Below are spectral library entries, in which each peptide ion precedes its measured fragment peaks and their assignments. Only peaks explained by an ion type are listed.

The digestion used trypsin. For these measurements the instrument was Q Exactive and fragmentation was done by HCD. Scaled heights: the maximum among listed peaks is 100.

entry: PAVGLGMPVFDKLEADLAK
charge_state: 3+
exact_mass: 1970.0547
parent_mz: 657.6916
masses: [141.101, 147.112, 169.096, 201.122, 218.149, 228.133, 268.164, 325.185, 331.232, 444.258, 575.308, 626.327, 646.337, 673.368, 738.888, 759.424, 767.400, 823.942, 852.451, 901.988, 1149.604, 1345.731]
heights: [45, 19, 78, 15, 13, 23, 20, 19, 16, 14, 15, 17, 22, 84, 15, 22, 49, 20, 100, 42, 19, 44]
assignment: ["a2", "y1", "b2", "y2-NH3", "y2", "int(AVG)", "b3", "b4", "y3", "y8²⁺", "y10²⁺", "b7", "y6", "y12²⁺", "y13²⁺", "y7", "y14²⁺", "y15²⁺", "y16²⁺", "y17²⁺", "y10", "y12"]
Posterior probability: 99%

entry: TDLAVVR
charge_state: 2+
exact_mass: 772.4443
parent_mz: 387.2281
masses: [72.081, 74.060, 86.097, 88.039, 143.117, 157.133, 158.091, 171.112, 175.118, 185.128, 189.086, 217.081, 257.159, 274.186, 330.165, 373.253, 444.291, 557.374, 672.399]
heights: [20, 34, 100, 4, 5, 20, 3, 1, 28, 9, 19, 32, 5, 4, 2, 15, 51, 32, 10]
assignment: ["imm V", "a1", "imm L/I", "imm D", "int(AV-CO)", "int(LA-CO)", "y1-NH3", "int(AV)", "y1", "int(LA)", "a2", "b2", "y2-NH3", "y2", "b3", "y3", "y4", "y5", "y6"]
Posterior probability: 99%

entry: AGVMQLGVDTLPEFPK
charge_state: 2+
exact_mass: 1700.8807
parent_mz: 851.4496
masses: [120.080, 129.102, 147.112, 183.149, 200.137, 211.143, 226.154, 227.101, 228.133, 242.149, 244.164, 260.105, 331.177, 359.173, 373.188, 374.169, 391.233, 470.204, 472.256, 572.322, 582.302, 583.289, 600.315, 617.327, 657.338, 663.360, 738.393, 756.410, 831.460, 946.483, 1045.552, 1067.544, 1085.570, 1102.572, 1215.656, 1326.690, 1343.715]
heights: [16, 10, 9, 8, 5, 7, 5, 6, 52, 7, 35, 24, 6, 18, 10, 8, 15, 6, 5, 9, 5, 6, 17, 88, 5, 8, 5, 6, 16, 42, 14, 5, 5, 100, 46, 12, 14]
assignment: ["imm F", "y1-H2O", "y1", "int(LP-CO)", "a3", "int(LP)", "y2-H2O", "int(PE)", "b3", "int(QL)", "y2", "int(MQ)", "a4", "b4", "int(MQL)", "int(PEF)", "y3", "b5-NH3", "int(VMQL)", "a6", "b6-H2O", "b6-NH3", "b6", "y5", "b7", "y12-H2O²⁺", "b8-H2O", "b8", "y7", "y8", "y9", "b11-H2O", "b11", "y10", "y11", "y12-NH3", "y12"]
Posterior probability: 99%

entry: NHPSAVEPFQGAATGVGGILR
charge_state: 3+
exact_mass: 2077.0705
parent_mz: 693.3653
masses: [175.118, 228.133, 235.081, 252.108, 373.185, 416.699, 458.304, 484.237, 507.227, 515.328, 541.302, 554.259, 582.773, 606.297, 614.404, 618.286, 671.419, 718.310, 735.338, 772.465, 832.397, 839.409, 843.504, 971.561, 979.460, 1107.516]
heights: [32, 11, 9, 28, 29, 18, 10, 12, 9, 40, 9, 10, 50, 25, 15, 25, 63, 8, 100, 58, 18, 8, 47, 60, 27, 8]
assignment: ["y1", "int(GGI)", "b2-NH3", "b2", "int(PFQ)", "b8²⁺", "y4", "int(PSAVE)", "b5", "y5", "y12-H2O²⁺", "b10²⁺", "b11²⁺", "b6", "y6", "b12²⁺", "y7", "b7-NH3", "b7", "y8", "b8", "b18²⁺", "y9", "y11", "b9", "b10"]
Posterior probability: 99%